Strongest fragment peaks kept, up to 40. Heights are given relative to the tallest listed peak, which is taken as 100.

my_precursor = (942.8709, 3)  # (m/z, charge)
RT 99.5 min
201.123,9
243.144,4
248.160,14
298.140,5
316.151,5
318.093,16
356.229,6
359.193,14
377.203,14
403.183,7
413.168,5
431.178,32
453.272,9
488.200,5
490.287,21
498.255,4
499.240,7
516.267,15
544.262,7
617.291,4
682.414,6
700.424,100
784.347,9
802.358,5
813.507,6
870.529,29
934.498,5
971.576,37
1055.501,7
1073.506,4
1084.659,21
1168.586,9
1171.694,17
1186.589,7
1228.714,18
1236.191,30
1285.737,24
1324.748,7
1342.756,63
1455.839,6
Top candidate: NKIPIVAAIGSPVRPEGNAEQLNAVLR
Confidence in the match: 0.60
Close rivals: anything else 0.40
Labelled peaks:
243.144  b2
356.229  b3
700.424  b14-NH3^2
813.507  y7
1236.191  y24^2
Probable second peptide in the scan: LSDDLGGGSLTGLPIIETK (2+), giving b2 201.123, y2 248.160, b3 316.151, y3 377.203, b4 431.178, y4 490.287, b5 544.262, b9 802.358, y8 870.529, y9 971.576, b12 1073.506, y10 1084.659, y11 1171.694, b13 1186.589, y12 1228.714, y13 1285.737, y14 1342.756, y15 1455.839

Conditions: The sample material stems from Mycobacterium tuberculosis H37Rv. The protease used was trypsin. Mass spectrometer: Orbitrap Eclipse.